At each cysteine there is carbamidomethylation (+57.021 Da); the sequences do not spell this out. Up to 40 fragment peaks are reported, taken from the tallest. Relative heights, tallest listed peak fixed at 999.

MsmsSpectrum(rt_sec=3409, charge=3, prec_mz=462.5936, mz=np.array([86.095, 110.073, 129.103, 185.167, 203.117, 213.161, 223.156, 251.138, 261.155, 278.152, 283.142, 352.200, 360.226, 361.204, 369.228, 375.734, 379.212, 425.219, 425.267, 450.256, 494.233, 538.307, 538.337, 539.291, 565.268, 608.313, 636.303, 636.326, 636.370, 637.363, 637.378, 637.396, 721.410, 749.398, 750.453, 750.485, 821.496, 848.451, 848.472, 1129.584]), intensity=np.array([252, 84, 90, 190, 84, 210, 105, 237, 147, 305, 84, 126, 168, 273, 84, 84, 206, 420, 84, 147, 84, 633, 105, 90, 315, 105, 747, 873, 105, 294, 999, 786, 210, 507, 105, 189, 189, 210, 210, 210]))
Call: HLQADAIVLFMK (very high, 99%)
PTMs: none | Calculated mass: 1384.7537 Da | Precursor error: +3.8 ppm | Explained intensity: 59% | Bond coverage: 7 of 11 | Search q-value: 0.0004 | Protein: DNA protection during starvation protein (dps, P43313) | Residues: 9-20 | Observed mass: 1384.759 Da | Stretches of unproven order: H1-Q3, A4-D5, M11-K12
Marked peaks: {"y5": 637.378, "b6": 636.303, "y4": 538.307, "b7": 749.398, "y3": 425.219, "b5": 565.268, "y2": 278.152, "b3-H2O": 361.204, "Imm-L/I": 86.095, "IV internal": 213.161, "b8": 848.472, "b3": 379.212, "IV-CO internal": 185.167, "y7": 821.496, "a2": 223.156, "a6": 608.313, "y6": 750.453, "y1-H2O": 129.103, "Imm-H": 110.073, "b5^2": 283.142, "y6^2": 375.734}

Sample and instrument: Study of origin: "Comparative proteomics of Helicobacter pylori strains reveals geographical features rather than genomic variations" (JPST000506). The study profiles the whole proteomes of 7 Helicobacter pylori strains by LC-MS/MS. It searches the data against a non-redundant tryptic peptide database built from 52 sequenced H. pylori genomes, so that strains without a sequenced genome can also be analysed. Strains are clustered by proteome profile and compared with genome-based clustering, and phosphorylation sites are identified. Conditions of this sample: organism: Helicobacter pylori. Proteolysis: trypsin.